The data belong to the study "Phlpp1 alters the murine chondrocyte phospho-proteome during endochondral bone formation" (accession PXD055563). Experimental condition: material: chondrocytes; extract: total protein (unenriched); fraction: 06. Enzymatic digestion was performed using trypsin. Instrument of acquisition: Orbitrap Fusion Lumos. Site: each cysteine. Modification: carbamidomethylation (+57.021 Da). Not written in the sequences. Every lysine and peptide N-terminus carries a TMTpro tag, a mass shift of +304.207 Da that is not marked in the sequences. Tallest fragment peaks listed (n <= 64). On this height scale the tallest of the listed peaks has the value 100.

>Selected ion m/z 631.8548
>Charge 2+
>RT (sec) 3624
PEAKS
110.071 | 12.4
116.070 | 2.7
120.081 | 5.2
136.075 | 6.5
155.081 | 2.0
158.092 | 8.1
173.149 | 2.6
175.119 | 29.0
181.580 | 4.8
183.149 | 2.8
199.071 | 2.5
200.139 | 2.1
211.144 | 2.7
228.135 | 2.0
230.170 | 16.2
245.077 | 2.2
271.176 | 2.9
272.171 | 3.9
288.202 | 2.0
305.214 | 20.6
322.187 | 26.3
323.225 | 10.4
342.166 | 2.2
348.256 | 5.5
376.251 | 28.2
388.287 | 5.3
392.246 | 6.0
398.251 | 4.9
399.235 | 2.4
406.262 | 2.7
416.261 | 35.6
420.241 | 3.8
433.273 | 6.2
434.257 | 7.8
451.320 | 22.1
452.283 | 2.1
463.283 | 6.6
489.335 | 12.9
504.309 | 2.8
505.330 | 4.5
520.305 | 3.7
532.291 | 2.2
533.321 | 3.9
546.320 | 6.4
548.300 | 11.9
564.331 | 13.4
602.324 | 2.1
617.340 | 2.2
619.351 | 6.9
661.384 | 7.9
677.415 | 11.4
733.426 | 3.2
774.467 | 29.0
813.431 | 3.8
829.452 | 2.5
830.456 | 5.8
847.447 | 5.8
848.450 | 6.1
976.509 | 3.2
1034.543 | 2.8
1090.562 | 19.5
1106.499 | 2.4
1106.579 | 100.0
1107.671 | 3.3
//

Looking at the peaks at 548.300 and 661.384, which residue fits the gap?
Gap: 113.084 | Match: leucine or isoleucine (L/I) | Residue mass: 113.084

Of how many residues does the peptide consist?
A total of 8 residues.

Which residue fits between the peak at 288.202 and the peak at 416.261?
The observed gap, 128.059, agrees with the residue mass of glutamine (Q), 128.059.

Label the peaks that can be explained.
158.09 (y1-NH3) | 175.12 (y1) | 271.18 (y2-NH3) | 288.20 (y2) | 305.21 (whole tag) | 398.25 (y3-H2O) | 399.24 (y3-NH3) | 406.26 (a1) | 416.26 (y3) | 434.26 (b1) | 520.31 (a2) | 548.30 (b2) | 602.32 (y5) | 661.38 (b3) | 829.45 (y7) | 847.45 (b5) | 848.45 (b5 isotope)

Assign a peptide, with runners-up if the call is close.
ENIADQLR, near certain

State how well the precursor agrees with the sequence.
The expected m/z is 631.8548, making the error 0.0 ppm.

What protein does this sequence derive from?
Golgb1 protein (Golgb1, B2RWW2), residues 1221 to 1228.

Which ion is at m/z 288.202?
Peak at m/z 288.202, assigned y2: the last 2 residues (LR), charge 1+.

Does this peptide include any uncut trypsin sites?
None present.